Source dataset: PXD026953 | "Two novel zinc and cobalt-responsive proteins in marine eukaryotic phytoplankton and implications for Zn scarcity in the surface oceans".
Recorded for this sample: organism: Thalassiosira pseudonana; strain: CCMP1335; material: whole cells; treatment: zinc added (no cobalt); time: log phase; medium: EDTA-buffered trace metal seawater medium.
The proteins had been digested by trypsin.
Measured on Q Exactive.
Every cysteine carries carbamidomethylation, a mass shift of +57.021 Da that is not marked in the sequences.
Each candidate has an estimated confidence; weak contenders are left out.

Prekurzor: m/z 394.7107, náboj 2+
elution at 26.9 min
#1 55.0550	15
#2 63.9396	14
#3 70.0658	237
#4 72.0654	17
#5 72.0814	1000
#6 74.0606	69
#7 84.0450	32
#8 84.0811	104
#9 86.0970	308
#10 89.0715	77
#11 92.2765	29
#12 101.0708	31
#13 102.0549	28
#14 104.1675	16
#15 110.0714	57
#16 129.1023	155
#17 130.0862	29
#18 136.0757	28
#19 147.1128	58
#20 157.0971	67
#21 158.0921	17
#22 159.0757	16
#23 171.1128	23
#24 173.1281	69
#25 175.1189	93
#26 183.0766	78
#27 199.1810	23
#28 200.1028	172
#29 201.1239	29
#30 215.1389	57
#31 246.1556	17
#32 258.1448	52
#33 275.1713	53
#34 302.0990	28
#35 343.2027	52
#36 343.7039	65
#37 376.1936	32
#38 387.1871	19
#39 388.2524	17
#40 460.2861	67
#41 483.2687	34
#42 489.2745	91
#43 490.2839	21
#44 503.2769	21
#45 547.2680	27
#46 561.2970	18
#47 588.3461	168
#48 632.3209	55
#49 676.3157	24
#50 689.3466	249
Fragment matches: 147.1128 y1 +K; 275.1713 y2 +Q; 388.2524 y3 +I; 503.2769 y4 +D; 632.3209 y5 +E; 689.3466 y6 +G; 157.0971 b2 +VG; 130.0862 y1-NH3; 129.1023 a2; 258.1448 a3; 302.0990 internal-GED; 72.0814 imm. V; 84.0450 imm. E-H2O; 84.0811 imm. K-NH3; 86.0970 imm. L/I; 101.0708 imm. Q; 102.0549 imm. E
Peptide matches:
1) VGEDIQK	confident
Observed mass: 787.407 Da | Order not shown by the fragments: none